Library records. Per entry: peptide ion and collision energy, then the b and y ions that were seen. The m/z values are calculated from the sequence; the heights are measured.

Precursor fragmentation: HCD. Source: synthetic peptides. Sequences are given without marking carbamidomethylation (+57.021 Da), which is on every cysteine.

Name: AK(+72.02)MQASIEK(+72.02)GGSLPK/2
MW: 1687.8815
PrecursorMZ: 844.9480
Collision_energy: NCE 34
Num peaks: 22
147.113 7 y1
244.166 44 y2
272.160 100 b2
357.250 6 y3
403.201 21 b3
444.245 1 y8 2+
444.282 4 y4
466.231 1 b8 2+
501.303 8 y5
531.260 7 b4
558.325 26 y6
602.297 7 b5
689.329 2 b6
758.441 21 y7
802.413 1 b7
887.483 25 y8
931.455 1 b8
1000.567 14 y9
1087.599 42 y10
1158.636 44 y11
1286.695 19 y12
1417.736 31 y13

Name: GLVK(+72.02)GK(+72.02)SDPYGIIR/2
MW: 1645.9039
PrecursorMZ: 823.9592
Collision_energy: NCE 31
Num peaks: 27
171.113 38 b2
175.119 41 y1
270.181 30 b3
288.203 18 y2
401.287 5 y3
458.309 12 y4
465.251 1 b8 2+
470.297 9 b4
527.319 12 b5
560.803 1 y9 2+
595.309 1 b10 2+
621.372 1 y5
680.361 2 b12 2+
689.372 13 y11 2+
718.425 100 y6
727.435 3 b6
738.906 4 y12 2+
814.467 1 b7
833.452 11 y7
920.484 34 y8
1026.547 1 b9
1120.600 16 y9
1177.621 79 y10
1246.631 1 b11
1359.715 2 b12
1377.737 17 y11
1476.806 2 y12

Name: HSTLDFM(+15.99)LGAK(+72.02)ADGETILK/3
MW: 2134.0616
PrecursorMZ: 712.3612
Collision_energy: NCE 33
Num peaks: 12
147.113 100 y1
187.144 10 y3 2+
260.197 19 y2
351.166 12 b6 2+
373.281 11 y3
474.329 13 y4
554.257 15 b5
701.325 28 b6
775.420 24 y7
846.457 29 y8
848.361 19 b7
1174.631 22 y11

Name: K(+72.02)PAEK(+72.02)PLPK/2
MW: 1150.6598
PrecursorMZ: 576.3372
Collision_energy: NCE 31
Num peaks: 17
147.113 100 y1
244.166 81 y2
298.176 35 b2
369.213 25 b3
398.216 14 b6 2+
454.302 37 y4
476.279 52 y8 2+
498.256 14 b4
503.284 2 b8 2+
654.419 15 y5
698.372 31 b5
783.461 19 y6
795.425 7 b6
854.498 47 y7
908.509 27 b7
951.551 77 y8
1005.562 14 b8